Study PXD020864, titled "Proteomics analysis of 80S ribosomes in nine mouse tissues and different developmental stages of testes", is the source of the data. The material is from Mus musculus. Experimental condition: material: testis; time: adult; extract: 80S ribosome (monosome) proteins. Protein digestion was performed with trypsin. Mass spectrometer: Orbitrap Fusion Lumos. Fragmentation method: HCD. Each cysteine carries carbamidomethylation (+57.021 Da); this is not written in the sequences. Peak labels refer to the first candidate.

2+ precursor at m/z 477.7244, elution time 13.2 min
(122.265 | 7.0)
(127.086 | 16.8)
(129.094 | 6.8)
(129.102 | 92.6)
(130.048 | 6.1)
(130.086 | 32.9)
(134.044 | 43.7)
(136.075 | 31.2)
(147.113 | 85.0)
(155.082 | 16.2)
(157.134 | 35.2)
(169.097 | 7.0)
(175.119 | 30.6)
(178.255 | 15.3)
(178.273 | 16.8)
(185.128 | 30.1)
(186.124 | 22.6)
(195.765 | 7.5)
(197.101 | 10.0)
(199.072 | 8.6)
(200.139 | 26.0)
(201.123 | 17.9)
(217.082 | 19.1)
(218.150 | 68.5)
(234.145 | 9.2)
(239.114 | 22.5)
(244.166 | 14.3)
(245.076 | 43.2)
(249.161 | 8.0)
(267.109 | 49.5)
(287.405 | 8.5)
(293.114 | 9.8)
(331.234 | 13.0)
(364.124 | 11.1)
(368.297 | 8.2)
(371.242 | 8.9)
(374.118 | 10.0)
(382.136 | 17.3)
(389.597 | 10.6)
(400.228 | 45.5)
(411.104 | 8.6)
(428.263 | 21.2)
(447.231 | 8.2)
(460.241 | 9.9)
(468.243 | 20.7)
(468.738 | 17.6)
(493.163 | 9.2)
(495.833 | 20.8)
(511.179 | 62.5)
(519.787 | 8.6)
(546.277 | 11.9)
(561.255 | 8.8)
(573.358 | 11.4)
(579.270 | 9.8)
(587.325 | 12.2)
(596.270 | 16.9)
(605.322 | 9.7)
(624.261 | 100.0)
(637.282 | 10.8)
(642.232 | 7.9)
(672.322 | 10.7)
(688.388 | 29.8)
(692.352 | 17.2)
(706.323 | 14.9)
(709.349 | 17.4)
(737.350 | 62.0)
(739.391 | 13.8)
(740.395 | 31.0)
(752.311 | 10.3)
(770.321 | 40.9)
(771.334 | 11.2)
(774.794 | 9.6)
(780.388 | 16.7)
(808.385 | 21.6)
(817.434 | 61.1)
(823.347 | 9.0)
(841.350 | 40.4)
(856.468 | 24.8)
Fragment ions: 134.044 [y1]; 642.232 [y5]; 770.321 [y6]; 841.350 [y7]; 185.128 [b2]; 605.322 [b5]; 692.352 [b6]; 245.076 [y2-H2O]; 752.311 [y6-H2O]; 823.347 [y7-H2O]; 587.325 [b5-H2O]; 157.134 [a2]; 136.075 [Imm-Y]
Likeliest peptide: LAKYESED
Confidence: 99%
Other contenders: none in contention
PTMs: none
Molecular formula: C41H63N9O17
Precursor error: +0.1 ppm
Explained intensity: 19%
Protein match: Leucine zipper transcription factor-like protein 1 (Lztfl1, Q9JHQ5)
Residues: 292-299
Precursor neutral mass: 953.434 Da
Residues the ladder does not order: Y4-E5